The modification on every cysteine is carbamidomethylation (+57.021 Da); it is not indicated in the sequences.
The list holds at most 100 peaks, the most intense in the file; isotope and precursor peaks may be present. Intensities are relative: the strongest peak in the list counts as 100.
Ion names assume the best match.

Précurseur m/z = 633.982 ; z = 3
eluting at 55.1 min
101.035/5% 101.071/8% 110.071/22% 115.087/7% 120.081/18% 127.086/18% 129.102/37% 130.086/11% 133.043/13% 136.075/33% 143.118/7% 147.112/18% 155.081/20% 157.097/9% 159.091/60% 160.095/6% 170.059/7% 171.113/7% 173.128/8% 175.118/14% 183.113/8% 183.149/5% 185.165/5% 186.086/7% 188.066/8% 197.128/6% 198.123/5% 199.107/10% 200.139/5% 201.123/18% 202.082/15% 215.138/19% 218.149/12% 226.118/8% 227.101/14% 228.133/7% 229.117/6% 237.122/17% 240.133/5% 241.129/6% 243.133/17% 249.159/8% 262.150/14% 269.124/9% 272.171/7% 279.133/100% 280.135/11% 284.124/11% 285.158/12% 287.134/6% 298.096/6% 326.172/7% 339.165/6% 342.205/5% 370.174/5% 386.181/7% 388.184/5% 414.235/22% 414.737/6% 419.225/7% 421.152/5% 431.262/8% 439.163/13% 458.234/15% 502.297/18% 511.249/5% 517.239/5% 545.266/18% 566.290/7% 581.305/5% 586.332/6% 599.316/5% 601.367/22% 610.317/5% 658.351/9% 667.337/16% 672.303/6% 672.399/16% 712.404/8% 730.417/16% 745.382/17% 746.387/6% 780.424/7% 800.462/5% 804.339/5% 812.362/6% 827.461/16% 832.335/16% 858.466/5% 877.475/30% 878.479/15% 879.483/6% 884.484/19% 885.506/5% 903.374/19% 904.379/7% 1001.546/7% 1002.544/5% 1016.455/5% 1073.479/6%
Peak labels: 147.112 y1, 218.149 y2, 431.262 y4, 502.297 y5, 601.367 y6, 730.417 y7, 827.461 y8, 414.235 y8²⁺, 884.484 y9, 101.035 b1, 188.066 b2, 287.134 b3, 388.184 b4, 672.303 b6, 832.335 b7, 903.374 b8, 1016.455 b9, 1073.479 b10, 129.102 y1-H2O, 130.086 y1-NH3, 200.139 y2-H2O, 201.123 y2-NH3, 712.404 y7-H2O, 170.059 b2-H2O, 269.124 b3-H2O, 370.174 b4-H2O, 517.239 b5-H2O, 804.339 a7, 284.124 internal-GPE, 285.158 internal-VAN, 326.172 internal-PEV, 386.181 internal-TFH, 511.249 internal-PEVAN, 610.317 internal-PEVANV, 110.071 immonium H, 120.081 immonium F, 133.043 immonium C(cam), 414.737 y8²⁺+i, 904.379 b8+i
Suggested sequence: (+43.01)-GSVTFHCALGPEVANVAK
Posterior probability: 0.85
Modifications: carbamylation on the N-terminus
Formula: C82H130N24O26S
Bond coverage: 15 of 17
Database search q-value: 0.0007
Measured neutral mass: 1898.924 Da
Order not shown by the fragments: F5-H6, N15-V16

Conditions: Species in the dataset: Mycobacterium tuberculosis and Homo sapiens. Proteins digested by filter-aided sample preparation (FASP) with trypsin; shotgun LC-MS/MS on an Ultimate 3000 nano-LC coupled to a Q Exactive mass spectrometer, data-dependent acquisition. Sample details: extract: FASP tryptic digest. The digestion used trypsin. Precursors were fragmented using HCD; instrument: Q Exactive.